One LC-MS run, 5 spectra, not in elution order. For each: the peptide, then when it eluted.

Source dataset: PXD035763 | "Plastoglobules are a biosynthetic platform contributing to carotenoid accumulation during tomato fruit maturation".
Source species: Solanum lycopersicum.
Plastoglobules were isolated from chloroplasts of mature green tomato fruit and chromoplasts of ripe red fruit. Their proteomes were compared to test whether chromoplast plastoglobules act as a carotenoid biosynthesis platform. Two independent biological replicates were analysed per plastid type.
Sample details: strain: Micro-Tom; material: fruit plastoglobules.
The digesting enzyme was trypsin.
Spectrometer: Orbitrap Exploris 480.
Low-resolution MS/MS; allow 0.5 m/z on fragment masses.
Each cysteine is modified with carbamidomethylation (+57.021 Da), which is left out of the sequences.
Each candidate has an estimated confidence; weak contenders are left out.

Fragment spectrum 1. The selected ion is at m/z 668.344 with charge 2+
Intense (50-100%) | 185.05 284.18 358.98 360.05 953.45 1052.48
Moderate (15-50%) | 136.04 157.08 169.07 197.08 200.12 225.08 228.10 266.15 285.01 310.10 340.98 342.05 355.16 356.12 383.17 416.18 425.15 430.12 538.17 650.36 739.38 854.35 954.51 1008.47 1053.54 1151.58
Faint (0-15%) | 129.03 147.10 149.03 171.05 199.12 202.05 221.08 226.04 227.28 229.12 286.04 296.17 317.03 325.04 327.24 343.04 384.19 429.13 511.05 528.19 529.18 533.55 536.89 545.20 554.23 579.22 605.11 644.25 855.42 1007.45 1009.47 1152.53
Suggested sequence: SPVVVDSNIDYK
Confidence: 99%
Explained peaks:
129.03	y1-H2O
136.04	imm. Y
147.10	y1
157.08	a2
185.05	b2
266.15	b3-H2O
284.18	b3
310.10	y2
355.16	a4
383.17	b4
425.15	y3
538.17	y4
579.22	b6-H2O
739.38	y6
854.35	y7
855.42	y7 13C
953.45	y8
954.51	y8 13C
1008.47	b10-H2O
1052.48	y9
1053.54	y9 13C
1151.58	y10
1152.53	y10 13C
tR = 67.5 min

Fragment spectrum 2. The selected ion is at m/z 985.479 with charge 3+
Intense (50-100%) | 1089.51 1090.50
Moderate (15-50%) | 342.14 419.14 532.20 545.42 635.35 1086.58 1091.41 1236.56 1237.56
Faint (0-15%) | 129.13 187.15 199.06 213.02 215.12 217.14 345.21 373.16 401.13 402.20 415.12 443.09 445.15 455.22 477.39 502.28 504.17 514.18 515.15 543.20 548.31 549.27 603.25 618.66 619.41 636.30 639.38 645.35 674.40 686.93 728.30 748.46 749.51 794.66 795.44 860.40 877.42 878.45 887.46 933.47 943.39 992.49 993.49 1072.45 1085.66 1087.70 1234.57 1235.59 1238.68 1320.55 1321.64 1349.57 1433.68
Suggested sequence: SDSEIIDATMKELATLFPDEISADQSK
Confidence: 99%
Explained peaks:
129.13	y1-H2O
217.14	y2-NH3
345.21	y3-NH3
401.13	b4-H2O
419.14	b4
504.17	a5
514.18	b5-H2O
532.20	b5
545.42	y10(2+)
548.31	y5
618.66	y11(2+)
635.35	y6
636.30	y6 13C
645.35	b6
748.46	y7
749.51	y7 13C
877.42	y8
878.45	y8 13C
933.47	b17(2+)
992.49	y9
993.49	y9 13C
1072.45	y10-NH3
1089.51	y10
1090.50	y10 13C
1236.56	y11
1320.55	b12
1321.64	b12 13C
1349.57	y12
1433.68	b13
tR = 125.6 min

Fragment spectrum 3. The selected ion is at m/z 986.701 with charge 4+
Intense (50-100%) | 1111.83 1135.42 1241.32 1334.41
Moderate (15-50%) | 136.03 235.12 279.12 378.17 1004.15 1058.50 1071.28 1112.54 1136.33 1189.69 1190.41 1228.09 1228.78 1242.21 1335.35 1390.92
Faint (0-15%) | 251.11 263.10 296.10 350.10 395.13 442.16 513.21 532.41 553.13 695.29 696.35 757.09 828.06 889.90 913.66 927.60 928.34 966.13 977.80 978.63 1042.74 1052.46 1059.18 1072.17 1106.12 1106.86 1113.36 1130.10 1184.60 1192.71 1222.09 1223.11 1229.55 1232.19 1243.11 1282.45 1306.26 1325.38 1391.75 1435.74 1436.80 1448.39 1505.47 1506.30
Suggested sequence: VYDYACYNDLGEPDKGEEYARPILGGSSEYPYPR
Confidence: 99%
Explained peaks:
136.03	imm. Y
235.12	a2
263.10	b2
350.10	a3
378.17	b3
513.21	a4
532.41	y4
695.29	y5
696.35	y5 13C
757.09	y20(3+)
828.06	y22(3+)
889.90	y24(3+)
913.66	y16(2+)
927.60	y25(3+)
966.13	y26(3+)
1004.15	y27(3+)
1042.74	y18(2+)
1058.50	y28(3+)
1071.28	y19(2+)
1111.83	y29(3+)
1112.54	y10
1113.36	y10 13C
1135.42	y20(2+) or y30(3+)
1189.69	y31(3+)
1192.71	y21(2+)
1228.09	y32(3+)
1232.19	y22-H2O(2+)
1241.32	y22(2+)
1282.45	y33(3+)
1334.41	y24(2+) or b11
1390.92	y25(2+)
1435.74	y13
1436.80	y13 13C
1448.39	y26(2+)
1505.47	y27(2+)
tR = 96.5 min

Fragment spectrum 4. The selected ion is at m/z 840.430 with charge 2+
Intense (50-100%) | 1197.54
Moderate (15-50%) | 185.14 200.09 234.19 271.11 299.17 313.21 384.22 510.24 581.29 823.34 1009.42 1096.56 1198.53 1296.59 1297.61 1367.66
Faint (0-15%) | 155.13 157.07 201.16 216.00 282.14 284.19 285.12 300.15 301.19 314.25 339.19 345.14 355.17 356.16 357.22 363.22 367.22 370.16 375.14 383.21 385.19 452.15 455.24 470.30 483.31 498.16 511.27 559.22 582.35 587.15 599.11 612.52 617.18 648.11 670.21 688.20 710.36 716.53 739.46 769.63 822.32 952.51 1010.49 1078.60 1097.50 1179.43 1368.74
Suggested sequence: LAQAVTSGELEAFESK
Confidence: 99%
Explained peaks:
157.07	a2
185.14	b2
234.19	y2
285.12	a3
313.21	b3
345.14	y3-H2O
356.16	a4
363.22	y3
367.22	b4-NH3
384.22	b4
385.19	b4 13C
455.24	a5
483.31	b5
510.24	y4
511.27	y4 13C
581.29	y5
582.35	y5 13C
710.36	y6
739.46	y14-H2O(2+)
823.34	y7
952.51	y8 or b10-H2O
1009.42	y9
1010.49	y9 13C
1078.60	y10-H2O
1096.56	y10
1097.50	y10 13C
1197.54	y11
1198.53	y11 13C
1296.59	y12
1297.61	y12 13C
1367.66	y13
1368.74	y13 13C
tR = 87.5 min

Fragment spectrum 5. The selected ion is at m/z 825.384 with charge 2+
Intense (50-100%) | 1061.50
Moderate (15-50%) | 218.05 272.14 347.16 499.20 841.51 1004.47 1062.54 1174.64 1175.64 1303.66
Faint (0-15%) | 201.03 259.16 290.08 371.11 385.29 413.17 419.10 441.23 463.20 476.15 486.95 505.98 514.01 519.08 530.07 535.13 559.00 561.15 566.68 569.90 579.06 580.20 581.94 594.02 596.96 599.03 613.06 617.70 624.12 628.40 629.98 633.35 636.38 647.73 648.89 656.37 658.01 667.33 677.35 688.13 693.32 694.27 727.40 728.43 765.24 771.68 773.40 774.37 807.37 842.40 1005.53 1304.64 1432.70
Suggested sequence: GCEELGYNVENIPR
Confidence: 99%
Explained peaks:
218.05	b2
272.14	y2
347.16	b3
385.29	y3
476.15	b4
499.20	y4
561.15	a5
628.40	y5
727.40	y6
841.51	y7
842.40	y7 13C
1004.47	y8
1005.53	y8 13C
1061.50	y9
1062.54	y9 13C
1174.64	y10
1175.64	y10 13C
1303.66	y11
1304.64	y11 13C
1432.70	y12
tR = 80.3 min